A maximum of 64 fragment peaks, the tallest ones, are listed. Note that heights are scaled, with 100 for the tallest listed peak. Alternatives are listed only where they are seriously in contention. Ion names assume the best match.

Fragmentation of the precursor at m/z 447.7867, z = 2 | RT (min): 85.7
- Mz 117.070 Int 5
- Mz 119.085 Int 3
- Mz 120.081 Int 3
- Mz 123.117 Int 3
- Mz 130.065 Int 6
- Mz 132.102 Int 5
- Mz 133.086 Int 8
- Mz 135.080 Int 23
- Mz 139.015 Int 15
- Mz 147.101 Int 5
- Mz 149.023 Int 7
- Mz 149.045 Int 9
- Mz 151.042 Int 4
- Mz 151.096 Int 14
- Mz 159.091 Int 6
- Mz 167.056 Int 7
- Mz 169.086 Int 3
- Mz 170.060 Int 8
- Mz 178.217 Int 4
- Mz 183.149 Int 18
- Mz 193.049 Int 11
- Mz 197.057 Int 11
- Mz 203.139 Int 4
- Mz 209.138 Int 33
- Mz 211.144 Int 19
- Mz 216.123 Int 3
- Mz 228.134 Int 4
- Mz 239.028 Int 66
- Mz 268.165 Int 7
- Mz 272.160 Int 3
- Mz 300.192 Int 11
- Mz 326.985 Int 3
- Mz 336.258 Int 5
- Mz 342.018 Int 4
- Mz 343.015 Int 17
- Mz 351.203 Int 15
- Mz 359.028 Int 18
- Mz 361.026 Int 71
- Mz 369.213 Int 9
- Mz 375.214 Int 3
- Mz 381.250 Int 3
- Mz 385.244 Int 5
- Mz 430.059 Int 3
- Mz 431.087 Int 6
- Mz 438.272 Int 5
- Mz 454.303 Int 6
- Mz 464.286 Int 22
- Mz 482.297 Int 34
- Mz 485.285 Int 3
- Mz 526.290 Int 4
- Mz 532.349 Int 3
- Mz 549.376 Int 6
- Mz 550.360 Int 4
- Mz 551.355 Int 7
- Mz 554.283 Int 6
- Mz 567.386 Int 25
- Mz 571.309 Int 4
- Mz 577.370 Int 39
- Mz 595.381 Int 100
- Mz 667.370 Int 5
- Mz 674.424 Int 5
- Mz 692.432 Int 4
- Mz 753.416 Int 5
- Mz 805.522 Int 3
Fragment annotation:
203.139 y2
300.192 y3
211.144 b2
381.250 b4
482.297 b5
595.381 b6
692.432 b7
805.522 b8
464.286 b5-H2O
577.370 b6-H2O
674.424 b7-H2O
183.149 a2
454.303 a5
567.386 a6
268.165 int. PIG
272.160 int. IGT
369.213 int. PIGT
385.244 int. IGTL
Possible peptides:
  LPIGTLPLA [98%]
Theoretical neutral mass: 893.5586 Da; Precursor mass error: +0.3 ppm; Intensity explained: 41%; Source protein: Gamma-tubulin complex component 2 (TUBGCP2, Q9BSJ2); Protein positions: 203-211; Neutral mass: 893.559 Da; Order taken from the database: L1-P2, I3-G4

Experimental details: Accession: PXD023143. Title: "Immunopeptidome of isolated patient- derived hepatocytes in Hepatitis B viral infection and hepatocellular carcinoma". Species of origin: Homo sapiens. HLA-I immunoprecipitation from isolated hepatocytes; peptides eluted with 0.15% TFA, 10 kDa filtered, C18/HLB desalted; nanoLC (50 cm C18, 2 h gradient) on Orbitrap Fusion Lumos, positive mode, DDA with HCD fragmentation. The sample: extract: HLA-I bound peptides (immunoprecipitation). Protease digestion: not performed. The instrument in this experiment was Orbitrap Fusion Lumos; ions were fragmented by HCD.